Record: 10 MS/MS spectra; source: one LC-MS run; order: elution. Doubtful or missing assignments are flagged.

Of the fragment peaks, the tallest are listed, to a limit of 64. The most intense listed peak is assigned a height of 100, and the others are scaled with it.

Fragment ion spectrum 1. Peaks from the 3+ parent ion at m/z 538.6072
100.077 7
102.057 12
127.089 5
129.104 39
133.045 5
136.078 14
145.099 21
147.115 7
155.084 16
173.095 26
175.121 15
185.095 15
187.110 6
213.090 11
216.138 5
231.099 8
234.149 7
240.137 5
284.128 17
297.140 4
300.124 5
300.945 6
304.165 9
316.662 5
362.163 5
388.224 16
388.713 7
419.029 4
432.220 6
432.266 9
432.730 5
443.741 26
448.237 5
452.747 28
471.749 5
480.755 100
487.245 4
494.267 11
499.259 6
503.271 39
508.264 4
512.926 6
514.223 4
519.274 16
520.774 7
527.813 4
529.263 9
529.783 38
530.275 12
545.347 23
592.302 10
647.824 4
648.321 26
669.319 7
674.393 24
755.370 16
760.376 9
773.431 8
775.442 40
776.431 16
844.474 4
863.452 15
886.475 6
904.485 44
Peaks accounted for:
* 147.115 = y1 +K
* 592.302 = y5
* 755.370 = y6 +Y
* 316.662 = b5^2+
* 760.376 = b6 +Q
* 129.104 = y1-H2O
* 102.057 = immonium E
* 136.078 = immonium Y
Potential peptides: {"KINEM[+15.9949]QVYSTEQK": "90%"}

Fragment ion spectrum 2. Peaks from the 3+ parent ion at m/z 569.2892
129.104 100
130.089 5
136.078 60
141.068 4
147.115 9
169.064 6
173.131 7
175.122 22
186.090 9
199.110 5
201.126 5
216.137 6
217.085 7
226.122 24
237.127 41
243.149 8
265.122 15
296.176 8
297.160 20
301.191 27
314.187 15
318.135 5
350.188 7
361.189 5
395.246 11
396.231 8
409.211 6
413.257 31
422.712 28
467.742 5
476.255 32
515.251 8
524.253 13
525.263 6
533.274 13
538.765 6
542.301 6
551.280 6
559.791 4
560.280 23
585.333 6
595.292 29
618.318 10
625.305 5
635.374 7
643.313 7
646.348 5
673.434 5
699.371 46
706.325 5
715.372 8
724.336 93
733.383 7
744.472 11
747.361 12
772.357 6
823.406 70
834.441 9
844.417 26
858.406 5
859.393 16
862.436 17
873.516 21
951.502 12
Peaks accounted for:
* 147.115 = y1 +K
* 301.191 = y3 +PG
* 618.318 = y6 +DTT
* 747.361 = y7 +E
* 844.417 = y8 +P
* 422.712 = y8^2+
* 699.371 = b6
* 350.188 = b6^2+
* 862.436 = b7 +Y
* 129.104 = y1-H2O
* 130.089 = y1-NH3
* 635.374 = b6-CH4SO
* 834.441 = a7
* 318.135 = internal DTT
* 136.078 = immonium Y
Potential peptides: {"M[+15.9949]IRPANYPEDTTPGK": "90%"}

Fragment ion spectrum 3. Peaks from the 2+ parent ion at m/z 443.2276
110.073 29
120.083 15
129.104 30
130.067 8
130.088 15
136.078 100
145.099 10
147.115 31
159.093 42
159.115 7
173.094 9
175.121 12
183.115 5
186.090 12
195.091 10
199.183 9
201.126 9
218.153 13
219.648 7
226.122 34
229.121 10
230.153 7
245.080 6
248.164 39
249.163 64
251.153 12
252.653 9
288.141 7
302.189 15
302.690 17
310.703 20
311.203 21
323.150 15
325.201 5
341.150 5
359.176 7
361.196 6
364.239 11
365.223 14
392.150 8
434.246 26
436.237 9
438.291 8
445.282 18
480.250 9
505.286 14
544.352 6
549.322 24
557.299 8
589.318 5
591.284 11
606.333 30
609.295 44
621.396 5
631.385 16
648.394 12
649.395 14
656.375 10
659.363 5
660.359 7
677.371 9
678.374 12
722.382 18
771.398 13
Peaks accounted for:
* 147.115 = y1 +K
* 218.153 = y2 +A
* 365.223 = y3 +F
* 480.250 = y4 +D
* 609.295 = y5 +E
* 722.382 = y6 +I
* 129.104 = y1-H2O
* 130.088 = y1-NH3
* 201.126 = y2-NH3
* 591.284 = y5-H2O
* 249.163 = a2
* 392.150 = internal EDF
* 120.083 = immonium F
* 136.078 = immonium Y
Potential peptides: {"YIEDFAK": "99%"}
Likely interfering peptide: LLHGQVATAWTK (3+), giving y2 248.164, b3 364.239, y3 434.246, y4 505.286, b5 549.322, y5 606.333, b6 648.394, y6 677.371

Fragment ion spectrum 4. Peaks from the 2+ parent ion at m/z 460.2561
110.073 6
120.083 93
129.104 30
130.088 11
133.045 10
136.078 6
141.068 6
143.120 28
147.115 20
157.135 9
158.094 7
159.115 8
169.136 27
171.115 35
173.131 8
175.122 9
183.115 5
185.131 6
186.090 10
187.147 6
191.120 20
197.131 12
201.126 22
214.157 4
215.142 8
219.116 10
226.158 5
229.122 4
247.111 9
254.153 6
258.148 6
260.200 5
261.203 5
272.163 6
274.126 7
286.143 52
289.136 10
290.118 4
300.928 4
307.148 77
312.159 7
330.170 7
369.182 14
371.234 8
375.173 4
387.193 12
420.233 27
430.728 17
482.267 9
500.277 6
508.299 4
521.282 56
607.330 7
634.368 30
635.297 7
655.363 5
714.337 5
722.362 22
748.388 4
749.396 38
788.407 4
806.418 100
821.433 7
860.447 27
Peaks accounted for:
* 147.115 = y1 +K
* 307.148 = y2 +C[+57.0215]
* 420.233 = y3 +L
* 521.282 = y4 +T
* 634.368 = y5 +I
* 749.396 = y6 +D
* 806.418 = y7 +G
* 171.115 = b2 +LG
* 286.143 = b3 +D
* 500.277 = b5 +IT
* 129.104 = y1-H2O
* 130.088 = y1-NH3
* 289.136 = y2-H2O
* 290.118 = y2-NH3
* 788.407 = y7-H2O
* 482.267 = b5-H2O
* 143.120 = a2
* 258.148 = a3
* 187.147 = internal IT-CO
* 197.131 = internal IT-H2O
* 201.126 = internal DI-CO
* 215.142 = internal IT
* 229.122 = internal DI
* 274.126 = internal LC[+57.0215]
* 312.159 = internal DIT-H2O
* 330.170 = internal DIT
* 375.173 = internal TLC[+57.0215]
* 387.193 = internal GDIT
* 133.045 = immonium C(cam)
Potential peptides: {"LGDITLC[+57.0215]K": "99%"}

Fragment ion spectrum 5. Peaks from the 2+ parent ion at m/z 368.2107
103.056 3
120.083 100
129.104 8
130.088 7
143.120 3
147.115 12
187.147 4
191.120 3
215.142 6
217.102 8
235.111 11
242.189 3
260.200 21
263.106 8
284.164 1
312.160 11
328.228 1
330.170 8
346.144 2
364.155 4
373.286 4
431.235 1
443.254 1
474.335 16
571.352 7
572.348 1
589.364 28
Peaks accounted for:
* 147.115 = y1 +K
* 130.088 = y1-NH3
* 143.120 = a2
* 120.083 = immonium F
Potential peptides: {"GLDGVFK": "60%"}

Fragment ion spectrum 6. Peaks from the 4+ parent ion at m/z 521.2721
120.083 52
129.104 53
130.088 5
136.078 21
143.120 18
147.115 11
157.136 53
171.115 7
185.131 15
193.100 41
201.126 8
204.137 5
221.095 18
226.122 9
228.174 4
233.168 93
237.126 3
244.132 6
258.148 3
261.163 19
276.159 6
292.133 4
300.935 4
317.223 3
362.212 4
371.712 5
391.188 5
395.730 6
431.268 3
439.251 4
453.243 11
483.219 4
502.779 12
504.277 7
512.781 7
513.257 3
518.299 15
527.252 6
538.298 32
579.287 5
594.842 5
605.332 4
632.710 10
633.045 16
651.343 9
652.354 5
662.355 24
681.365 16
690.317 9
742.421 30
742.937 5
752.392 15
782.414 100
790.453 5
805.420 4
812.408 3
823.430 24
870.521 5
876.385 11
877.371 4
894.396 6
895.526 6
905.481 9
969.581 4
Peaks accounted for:
* 605.332 = y5
* 662.355 = y6 +G
* 790.453 = y7 +K
* 395.730 = y7^2+
* 905.481 = y8 +D
* 453.243 = y8^2+
* 502.779 = y9^2+ +V
* 538.298 = y10^2+ +A
* 594.842 = y11^2+ +I
* 652.354 = y12^2+ +D
* 894.396 = b8
* 244.132 = y4-NH3^2+
* 527.252 = b5-H2O
* 690.317 = b6-H2O
* 876.385 = b8-H2O
* 877.371 = b8-NH3
* 136.078 = immonium Y
Potential peptides: {"ETAKDYADIAVDKGTEISR": "99%"}
Likely interfering peptide: GYATFIDEK (2+), giving y1 147.115, b2 221.095, y2 276.159, b3 292.133, y3 391.188, y5 651.343, y6 752.392, y7 823.430

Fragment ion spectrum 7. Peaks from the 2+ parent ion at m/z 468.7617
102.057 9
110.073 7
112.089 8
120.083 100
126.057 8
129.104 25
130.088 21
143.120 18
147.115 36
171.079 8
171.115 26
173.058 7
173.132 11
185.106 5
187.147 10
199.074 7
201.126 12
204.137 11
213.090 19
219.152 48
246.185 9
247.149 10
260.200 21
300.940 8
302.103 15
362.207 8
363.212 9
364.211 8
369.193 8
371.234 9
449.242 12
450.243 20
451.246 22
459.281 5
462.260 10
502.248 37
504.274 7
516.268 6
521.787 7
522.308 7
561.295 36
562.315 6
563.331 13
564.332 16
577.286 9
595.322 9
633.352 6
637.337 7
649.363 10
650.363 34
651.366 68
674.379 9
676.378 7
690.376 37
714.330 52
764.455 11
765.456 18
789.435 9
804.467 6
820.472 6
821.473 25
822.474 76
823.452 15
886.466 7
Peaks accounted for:
* 147.115 = y1 +K
* 246.185 = y2 +V
* 462.260 = y4 +SE
* 577.286 = y5 +D
* 690.376 = y6 +L
* 789.435 = y7 +V
* 247.149 = b2 +FV
* 129.104 = y1-H2O
* 130.088 = y1-NH3
* 219.152 = a2
* 102.057 = immonium E
* 120.083 = immonium F
Potential peptides: {"FVLDSEVK": "99%"}
Likely interfering peptide: ESFRPDLGDEIK (3+), giving y2 260.200, y4 504.274, y5 561.295, y6 674.379, y8 886.466

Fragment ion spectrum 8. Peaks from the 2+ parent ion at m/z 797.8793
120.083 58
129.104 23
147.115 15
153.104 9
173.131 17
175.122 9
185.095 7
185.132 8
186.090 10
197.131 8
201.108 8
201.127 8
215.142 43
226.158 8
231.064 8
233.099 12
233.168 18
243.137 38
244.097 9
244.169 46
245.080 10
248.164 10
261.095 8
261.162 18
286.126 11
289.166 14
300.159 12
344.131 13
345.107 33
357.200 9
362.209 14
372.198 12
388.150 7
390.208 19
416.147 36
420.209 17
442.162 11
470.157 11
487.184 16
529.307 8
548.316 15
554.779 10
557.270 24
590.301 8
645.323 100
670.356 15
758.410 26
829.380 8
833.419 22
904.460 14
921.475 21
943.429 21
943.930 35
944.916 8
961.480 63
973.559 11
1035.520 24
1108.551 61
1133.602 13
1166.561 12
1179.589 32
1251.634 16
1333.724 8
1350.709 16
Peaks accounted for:
* 175.122 = y1 +R
* 645.323 = y6
* 758.410 = y7 +I
* 921.475 = y8 +Y
* 1035.520 = y9 +N
* 1166.561 = y10 +M
* 185.132 = b2 +IA
* 300.159 = b3 +D
Potential peptides: {"IADEMNYIPNMAGR": "99%"}
Likely interfering peptide: DDNAAFGAYLHMGGR (2+), giving b2 231.064, y3 289.166, b3 345.107, b4 416.147, y4 420.209, b5 487.184, y5 557.270, y6 670.356, y7 833.419, y8 904.460, y9 961.480, y10 1108.551, y11 1179.589

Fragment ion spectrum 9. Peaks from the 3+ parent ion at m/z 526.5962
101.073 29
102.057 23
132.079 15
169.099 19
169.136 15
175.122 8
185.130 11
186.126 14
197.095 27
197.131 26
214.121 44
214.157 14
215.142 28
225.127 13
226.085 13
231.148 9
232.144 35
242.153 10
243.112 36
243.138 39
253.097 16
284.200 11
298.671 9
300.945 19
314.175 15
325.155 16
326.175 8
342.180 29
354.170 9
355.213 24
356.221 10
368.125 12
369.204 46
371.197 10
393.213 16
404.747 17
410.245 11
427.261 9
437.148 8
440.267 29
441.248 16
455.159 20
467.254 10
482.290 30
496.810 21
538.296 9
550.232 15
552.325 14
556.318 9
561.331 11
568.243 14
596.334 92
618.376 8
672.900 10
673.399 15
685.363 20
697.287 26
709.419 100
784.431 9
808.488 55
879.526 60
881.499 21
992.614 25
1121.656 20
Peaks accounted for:
* 197.131 = y3^2+ +FVK
* 556.318 = y4 +Y
* 685.363 = y5 +E
* 784.431 = y6 +V
* 441.248 = y7^2+ +P
* 253.097 = b2 +DH
* 368.125 = b3 +D
* 455.159 = b4 +S
* 568.243 = b5 +L
* 697.287 = b6 +E
* 437.148 = b4-H2O
* 550.232 = b5-H2O
* 102.057 = immonium E
Potential peptides: {"DHDSLEPVEYFVK": "90%"}
Likely interfering peptide: VNQLELAVINLHGR (3+), giving y1 175.122, b2 214.121, y2 232.144, b3 342.180, y3 369.204, y4 482.290, y5 596.334, y6 709.419, y7 808.488, y8 879.526, y9 992.614, y10 1121.656

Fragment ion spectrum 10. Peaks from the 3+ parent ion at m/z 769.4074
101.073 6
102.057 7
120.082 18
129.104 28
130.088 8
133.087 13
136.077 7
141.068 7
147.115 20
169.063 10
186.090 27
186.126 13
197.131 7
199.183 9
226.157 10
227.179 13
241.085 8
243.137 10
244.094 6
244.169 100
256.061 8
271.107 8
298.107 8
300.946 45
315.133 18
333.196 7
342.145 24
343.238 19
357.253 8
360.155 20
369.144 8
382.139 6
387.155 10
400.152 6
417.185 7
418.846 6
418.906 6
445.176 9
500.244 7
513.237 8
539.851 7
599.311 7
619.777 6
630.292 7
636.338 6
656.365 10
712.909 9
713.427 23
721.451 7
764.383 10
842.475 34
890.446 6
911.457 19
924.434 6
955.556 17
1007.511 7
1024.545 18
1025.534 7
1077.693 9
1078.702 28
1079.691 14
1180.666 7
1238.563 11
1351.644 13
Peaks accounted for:
* 147.115 = y1 +K
* 244.169 = y2 +P
* 343.238 = y3 +V
* 713.427 = y6 +EQI
* 842.475 = y7 +E
* 955.556 = y8 +L
* 186.090 = b2 +AN
* 315.133 = b3 +E
* 1238.563 = b10
* 619.777 = b10^2+
* 1351.644 = b11 +L
* 129.104 = y1-H2O
* 130.088 = y1-NH3
* 226.157 = y2-H2O
* 1180.666 = y10-NH3
* 169.063 = b2-NH3
* 298.107 = b3-NH3
* 445.176 = b4-NH3
* 186.126 = internal GK
* 197.131 = internal VP
* 199.183 = internal LL-CO
* 227.179 = internal LL
* 243.137 = internal EL
* 244.094 = internal NE
* 333.196 = internal FGK
* 369.144 = internal EEQ-H2O
* 387.155 = internal EEQ
* 500.244 = internal LEEQ
* 101.073 = immonium Q
* 102.057 = immonium E
* 120.082 = immonium F
Potential peptides: {"ANEFFGKWEELLEEQIVPK": "99%"}

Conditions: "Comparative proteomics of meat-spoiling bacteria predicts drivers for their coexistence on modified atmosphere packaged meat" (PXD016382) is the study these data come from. Five meat-spoiling bacteria (Brochothrix thermosphacta and four lactic acid bacteria of the genera Carnobacterium and Leuconostoc) were grown in a meat simulation medium under constant aeration with air, 100% N2, 30% CO2/70% O2 or 30% CO2/70% N2. The study asks how oxygen and carbon dioxide reshape each species' proteome, using label-free quantitative proteomics of exponential-phase cells from triplicate cultures. Recorded for this sample: material: bacterial cells; medium: meat simulation medium; time: exponential growth phase. The protease here was trypsin. How were the spectra acquired? On Q Exactive HF-X, using HCD.